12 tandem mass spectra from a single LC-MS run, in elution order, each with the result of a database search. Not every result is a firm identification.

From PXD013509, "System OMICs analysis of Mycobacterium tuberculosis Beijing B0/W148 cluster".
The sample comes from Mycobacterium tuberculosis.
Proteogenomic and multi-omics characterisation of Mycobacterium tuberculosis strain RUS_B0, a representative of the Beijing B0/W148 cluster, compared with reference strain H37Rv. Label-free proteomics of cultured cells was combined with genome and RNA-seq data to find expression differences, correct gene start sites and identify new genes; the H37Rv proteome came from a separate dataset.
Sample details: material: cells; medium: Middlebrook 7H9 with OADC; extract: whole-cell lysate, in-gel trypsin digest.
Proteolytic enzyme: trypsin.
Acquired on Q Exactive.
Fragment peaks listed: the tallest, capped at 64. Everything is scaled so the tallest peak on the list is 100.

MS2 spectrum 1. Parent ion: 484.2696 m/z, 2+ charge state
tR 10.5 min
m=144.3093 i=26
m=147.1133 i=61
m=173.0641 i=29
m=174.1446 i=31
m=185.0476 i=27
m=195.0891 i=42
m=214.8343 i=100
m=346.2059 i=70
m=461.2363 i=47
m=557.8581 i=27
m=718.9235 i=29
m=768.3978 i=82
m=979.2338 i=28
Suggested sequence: AKGHLDAGAK (0.90)
Formula: C41H70N14O13; From protein: Glyceraldehyde-3-phosphate dehydrogenase (gap, P9WN83); Precursor neutral mass: 966.525 Da
Peak labels: 147.1133 = y1, 346.2059 = y4, 461.2363 = y5, 768.3978 = y8, 195.0891 = internal-GH

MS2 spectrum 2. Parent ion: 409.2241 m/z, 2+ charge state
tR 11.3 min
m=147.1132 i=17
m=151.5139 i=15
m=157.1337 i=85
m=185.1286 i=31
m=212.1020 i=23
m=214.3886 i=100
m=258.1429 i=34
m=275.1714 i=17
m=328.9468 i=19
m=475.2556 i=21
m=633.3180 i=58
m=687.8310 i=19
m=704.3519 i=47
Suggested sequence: LAGTAEQK (0.99)
Formula: C34H60N10O13; From protein: Probable acyl-CoA dehydrogenase FadE10 (fadE10, P9WQF7); Precursor neutral mass: 816.434 Da
Peak labels: 147.1132 = y1, 275.1714 = y2, 475.2556 = y4, 633.3180 = y6, 704.3519 = y7, 185.1286 = b2, 258.1429 = y2-NH3, 157.1337 = a2

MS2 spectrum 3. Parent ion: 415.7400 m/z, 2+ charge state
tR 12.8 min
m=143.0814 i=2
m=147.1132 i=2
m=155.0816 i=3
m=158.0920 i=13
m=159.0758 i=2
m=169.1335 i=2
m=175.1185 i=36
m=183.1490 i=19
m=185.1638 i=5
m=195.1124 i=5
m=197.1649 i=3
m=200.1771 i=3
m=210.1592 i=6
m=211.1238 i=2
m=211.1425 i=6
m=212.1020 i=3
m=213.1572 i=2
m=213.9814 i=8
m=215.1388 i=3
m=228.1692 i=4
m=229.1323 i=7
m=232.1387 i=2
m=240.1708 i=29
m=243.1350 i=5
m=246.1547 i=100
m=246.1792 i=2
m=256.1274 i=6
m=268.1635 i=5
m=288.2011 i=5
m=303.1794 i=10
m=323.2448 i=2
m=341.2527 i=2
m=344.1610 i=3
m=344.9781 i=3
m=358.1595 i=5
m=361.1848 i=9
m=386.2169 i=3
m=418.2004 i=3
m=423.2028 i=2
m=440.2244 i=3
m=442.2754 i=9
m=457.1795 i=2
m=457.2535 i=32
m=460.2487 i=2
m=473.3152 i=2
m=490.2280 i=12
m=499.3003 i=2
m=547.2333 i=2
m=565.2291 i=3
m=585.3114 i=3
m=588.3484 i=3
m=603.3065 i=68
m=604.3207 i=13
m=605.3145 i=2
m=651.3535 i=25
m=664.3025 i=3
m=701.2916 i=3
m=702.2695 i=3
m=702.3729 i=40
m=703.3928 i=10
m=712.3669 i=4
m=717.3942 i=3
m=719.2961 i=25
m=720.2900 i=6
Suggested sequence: KVIEDAR (0.99)
Formula: C35H63N11O12; From protein: ATP synthase subunit b (atpF, P9WPV5); Precursor neutral mass: 829.465 Da
Peak labels: 175.1185 = y1, 246.1547 = y2, 361.1848 = y3, 490.2280 = y4, 603.3065 = y5, 702.3729 = y6, 228.1692 = b2, 341.2527 = b3, 158.0920 = y1-NH3, 210.1592 = b2-H2O, 211.1425 = b2-NH3, 323.2448 = b3-H2O, 200.1771 = a2, 185.1638 = internal-VI-CO, 213.1572 = internal-VI, 215.1388 = internal-IE-CO, 243.1350 = internal-IE, 358.1595 = internal-IED

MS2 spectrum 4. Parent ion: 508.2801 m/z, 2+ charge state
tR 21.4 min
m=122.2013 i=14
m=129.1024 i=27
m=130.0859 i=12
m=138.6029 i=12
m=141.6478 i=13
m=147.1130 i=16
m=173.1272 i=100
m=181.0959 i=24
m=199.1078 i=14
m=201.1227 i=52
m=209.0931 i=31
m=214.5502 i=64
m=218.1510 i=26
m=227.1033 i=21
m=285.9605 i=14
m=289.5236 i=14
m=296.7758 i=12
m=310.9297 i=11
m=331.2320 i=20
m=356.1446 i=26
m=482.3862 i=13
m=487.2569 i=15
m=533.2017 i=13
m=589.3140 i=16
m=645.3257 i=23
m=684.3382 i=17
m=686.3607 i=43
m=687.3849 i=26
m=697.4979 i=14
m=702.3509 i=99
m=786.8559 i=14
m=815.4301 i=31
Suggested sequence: SLIGGTGPSAR (0.90)
Formula: C42H74N14O15; From protein: Beta-hexosaminidase LpqI (lpqI, L7N6B0); Precursor neutral mass: 1014.546 Da
Peak labels: 487.2569 = y5, 645.3257 = y7, 702.3509 = y8, 815.4301 = y9, 201.1227 = b2, 684.3382 = y8-H2O, 173.1272 = a2

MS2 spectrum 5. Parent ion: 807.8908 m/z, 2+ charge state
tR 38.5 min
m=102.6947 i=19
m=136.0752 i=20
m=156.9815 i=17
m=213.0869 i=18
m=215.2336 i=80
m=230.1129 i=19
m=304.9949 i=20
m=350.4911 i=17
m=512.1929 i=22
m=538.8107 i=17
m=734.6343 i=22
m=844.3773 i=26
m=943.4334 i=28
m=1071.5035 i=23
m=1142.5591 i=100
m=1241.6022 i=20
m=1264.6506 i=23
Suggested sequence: GSTQVAQVEDVYYR (0.90)
Formula: C70H107N19O25; From protein: Protein translocase subunit SecF (secF, P9WGN9); Precursor neutral mass: 1613.767 Da
Peak labels: 844.3773 = y6, 943.4334 = y7, 1071.5035 = y8, 1142.5591 = y9, 1241.6022 = y10, 230.1129 = internal-TQ, 136.0752 = imm(Y)

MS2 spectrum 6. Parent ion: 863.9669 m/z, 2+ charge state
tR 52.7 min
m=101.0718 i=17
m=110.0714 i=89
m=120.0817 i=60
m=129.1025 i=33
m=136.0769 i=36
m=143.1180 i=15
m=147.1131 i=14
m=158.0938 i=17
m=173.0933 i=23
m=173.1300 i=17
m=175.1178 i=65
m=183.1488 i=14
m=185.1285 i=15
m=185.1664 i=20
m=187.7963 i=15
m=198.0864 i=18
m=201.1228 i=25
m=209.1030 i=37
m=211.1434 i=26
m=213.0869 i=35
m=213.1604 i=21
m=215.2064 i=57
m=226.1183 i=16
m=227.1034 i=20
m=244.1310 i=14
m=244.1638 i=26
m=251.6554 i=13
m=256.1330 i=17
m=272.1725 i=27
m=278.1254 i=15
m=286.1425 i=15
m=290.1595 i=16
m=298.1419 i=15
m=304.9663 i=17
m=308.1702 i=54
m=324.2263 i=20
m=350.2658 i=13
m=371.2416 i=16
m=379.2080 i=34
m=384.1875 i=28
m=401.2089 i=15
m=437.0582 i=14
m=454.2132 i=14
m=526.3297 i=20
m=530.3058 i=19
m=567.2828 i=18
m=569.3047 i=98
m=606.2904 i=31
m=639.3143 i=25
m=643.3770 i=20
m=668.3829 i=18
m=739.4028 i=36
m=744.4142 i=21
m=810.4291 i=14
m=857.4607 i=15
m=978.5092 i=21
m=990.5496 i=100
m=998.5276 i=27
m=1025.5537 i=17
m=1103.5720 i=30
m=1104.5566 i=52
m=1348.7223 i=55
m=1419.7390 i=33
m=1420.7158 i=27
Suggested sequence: AVHASSAIPFVFEPVR (0.90)
Formula: C81H123N21O21; Precursor neutral mass: 1725.919 Da
Peak labels: 175.1178 = y1, 371.2416 = y3, 990.5496 = y8, 1348.7223 = y12, 1419.7390 = y13, 308.1702 = b3, 379.2080 = b4, 158.0938 = y1-NH3, 290.1595 = b3-H2O, 606.2904 = b7-H2O, 143.1180 = a2, 110.0714 = imm(H), 120.0817 = imm(F)

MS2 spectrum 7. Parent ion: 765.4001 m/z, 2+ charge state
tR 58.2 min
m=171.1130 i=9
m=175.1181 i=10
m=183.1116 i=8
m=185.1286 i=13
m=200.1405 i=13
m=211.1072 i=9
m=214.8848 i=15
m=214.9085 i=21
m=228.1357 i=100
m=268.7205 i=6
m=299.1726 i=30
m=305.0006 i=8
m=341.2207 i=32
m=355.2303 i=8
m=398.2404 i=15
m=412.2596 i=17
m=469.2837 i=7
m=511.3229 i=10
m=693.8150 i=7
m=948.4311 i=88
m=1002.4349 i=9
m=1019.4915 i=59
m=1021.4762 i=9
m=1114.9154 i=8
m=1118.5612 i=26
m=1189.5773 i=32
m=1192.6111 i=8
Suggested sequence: INIAVAPLC[Carbamidomethyl]NAMSR (0.90)
Formula: C64H112N20O19S2; From protein: 4-hydroxy-tetrahydrodipicolinate synthase (dapA, P9WP25); Precursor neutral mass: 1528.786 Da
Peak labels: 175.1181 = y1, 948.4311 = y8, 1019.4915 = y9, 1118.5612 = y10, 1189.5773 = y11, 228.1357 = b2, 341.2207 = b3, 412.2596 = b4, 511.3229 = b5, 1002.4349 = y9-NH3, 211.1072 = b2-NH3, 200.1405 = a2, 171.1130 = internal-AV, 185.1286 = internal-IA, 299.1726 = internal-NIA, 398.2404 = internal-NIAV

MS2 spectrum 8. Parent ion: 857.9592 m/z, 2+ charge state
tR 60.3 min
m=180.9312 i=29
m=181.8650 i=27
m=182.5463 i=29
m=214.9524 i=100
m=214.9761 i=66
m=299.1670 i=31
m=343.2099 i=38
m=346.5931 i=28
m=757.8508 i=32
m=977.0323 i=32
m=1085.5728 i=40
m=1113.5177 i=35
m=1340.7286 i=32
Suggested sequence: FVQAALEQSGLLDAPR (0.60)
Precursor neutral mass: 1713.904 Da
Peak labels: 343.2099 = y3, 1085.5728 = y10, 1340.7286 = y13

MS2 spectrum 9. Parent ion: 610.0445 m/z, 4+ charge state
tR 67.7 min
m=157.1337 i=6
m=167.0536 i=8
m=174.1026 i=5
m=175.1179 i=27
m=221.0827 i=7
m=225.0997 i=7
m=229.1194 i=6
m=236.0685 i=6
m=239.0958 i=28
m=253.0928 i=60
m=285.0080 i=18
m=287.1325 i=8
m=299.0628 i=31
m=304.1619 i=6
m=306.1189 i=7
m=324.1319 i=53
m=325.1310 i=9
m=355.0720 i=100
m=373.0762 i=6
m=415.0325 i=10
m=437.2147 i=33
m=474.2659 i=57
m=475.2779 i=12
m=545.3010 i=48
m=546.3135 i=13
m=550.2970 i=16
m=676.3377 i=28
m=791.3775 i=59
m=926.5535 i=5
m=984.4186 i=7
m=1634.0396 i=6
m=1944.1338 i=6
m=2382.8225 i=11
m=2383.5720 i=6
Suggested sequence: DHAILGNIGHFDNEIDMAGLER (0.90)
Formula: C104H161N31O35S; From protein: Adenosylhomocysteinase (ahcY, P9WGV3); Precursor neutral mass: 2436.149 Da
Peak labels: 175.1179 = y1, 304.1619 = y2, 474.2659 = y4, 545.3010 = y5, 676.3377 = y6, 791.3775 = y7, 253.0928 = b2, 324.1319 = b3, 437.2147 = b4, 550.2970 = b5, 287.1325 = y2-NH3, 229.1194 = y4-NH3²⁺, 306.1189 = b3-H2O, 225.0997 = a2

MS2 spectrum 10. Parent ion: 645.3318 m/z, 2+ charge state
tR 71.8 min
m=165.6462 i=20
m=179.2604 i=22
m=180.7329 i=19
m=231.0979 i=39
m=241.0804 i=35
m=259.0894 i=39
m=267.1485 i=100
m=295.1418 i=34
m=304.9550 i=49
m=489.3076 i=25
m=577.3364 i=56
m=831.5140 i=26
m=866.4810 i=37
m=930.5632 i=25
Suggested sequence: FFEAFAPYGLK (0.90)
Formula: C66H88N12O15; From protein: Long-chain-fatty-acid--AMP ligase FadD32 (fadD32, O53580); Precursor neutral mass: 1288.649 Da
Peak labels: 577.3364 = y5, 866.4810 = y8, 295.1418 = b2, 267.1485 = a2

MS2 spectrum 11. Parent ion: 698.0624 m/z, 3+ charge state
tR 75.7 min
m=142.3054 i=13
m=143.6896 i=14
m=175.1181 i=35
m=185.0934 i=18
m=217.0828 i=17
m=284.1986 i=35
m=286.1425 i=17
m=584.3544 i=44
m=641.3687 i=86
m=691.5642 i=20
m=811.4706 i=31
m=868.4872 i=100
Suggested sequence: IGLLLDETAQAVGGLGPALQR (0.90)
Formula: C92H158N26O29; From protein: MCE-family protein MCE1F (mce1F, A0A655IHJ4); Precursor neutral mass: 2091.165 Da
Peak labels: 175.1181 = y1, 584.3544 = y5, 641.3687 = y6, 811.4706 = y8, 868.4872 = y9, 284.1986 = b3

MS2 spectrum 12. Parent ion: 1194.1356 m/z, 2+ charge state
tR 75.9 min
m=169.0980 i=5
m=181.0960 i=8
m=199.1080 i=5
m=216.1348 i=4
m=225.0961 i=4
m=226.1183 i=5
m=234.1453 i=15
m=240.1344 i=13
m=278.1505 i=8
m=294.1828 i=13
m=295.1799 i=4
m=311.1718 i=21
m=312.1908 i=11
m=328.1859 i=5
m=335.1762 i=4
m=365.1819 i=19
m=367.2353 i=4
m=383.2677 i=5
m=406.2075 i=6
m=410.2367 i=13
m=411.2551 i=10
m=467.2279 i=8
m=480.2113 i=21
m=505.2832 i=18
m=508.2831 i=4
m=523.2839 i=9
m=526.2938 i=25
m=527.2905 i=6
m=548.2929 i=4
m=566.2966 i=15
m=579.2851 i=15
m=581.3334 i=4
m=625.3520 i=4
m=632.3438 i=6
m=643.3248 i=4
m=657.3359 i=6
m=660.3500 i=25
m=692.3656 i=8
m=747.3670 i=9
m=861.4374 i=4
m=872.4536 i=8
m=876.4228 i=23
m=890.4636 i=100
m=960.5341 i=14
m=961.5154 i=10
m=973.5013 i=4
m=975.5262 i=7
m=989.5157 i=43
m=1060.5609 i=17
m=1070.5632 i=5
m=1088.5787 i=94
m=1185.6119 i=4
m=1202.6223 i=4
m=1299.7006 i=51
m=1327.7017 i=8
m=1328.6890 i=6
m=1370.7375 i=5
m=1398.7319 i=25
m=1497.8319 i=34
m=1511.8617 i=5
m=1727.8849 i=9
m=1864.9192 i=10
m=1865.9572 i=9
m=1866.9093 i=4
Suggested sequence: AGPPTVHSEIVPAAAVPTLVDMSK (0.99)
Formula: C106H175N27O33S; From protein: Universal stress protein Rv2623 (Rv2623, P9WFD7); Precursor neutral mass: 2386.257 Da
Peak labels: 234.1453 = y2, 365.1819 = y3, 480.2113 = y4, 579.2851 = y5, 692.3656 = y6, 890.4636 = y8, 1060.5609 = y10, 1202.6223 = y12, 1299.7006 = y13, 1511.8617 = y15, 226.1183 = b3, 523.2839 = b6, 660.3500 = b7, 747.3670 = b8, 876.4228 = b9, 989.5157 = b10, 1088.5787 = b11, 1185.6119 = b12, 1327.7017 = b14, 1398.7319 = b15, 1497.8319 = b16, 216.1348 = y2-H2O, 872.4536 = y8-H2O, 406.2075 = b5-H2O, 505.2832 = b6-H2O, 1070.5632 = b11-H2O, 961.5154 = a10, 1370.7375 = a15, 169.0980 = internal-PA, 181.0960 = internal-PT-H2O, 199.1080 = internal-PT, 225.0961 = internal-HS, 240.1344 = internal-PAA, 294.1828 = internal-PTL-H2O, 311.1718 = internal-PAAA, 312.1908 = internal-PTL, 328.1859 = internal-LVD, 410.2367 = internal-PAAAV, 467.2279 = internal-HSEI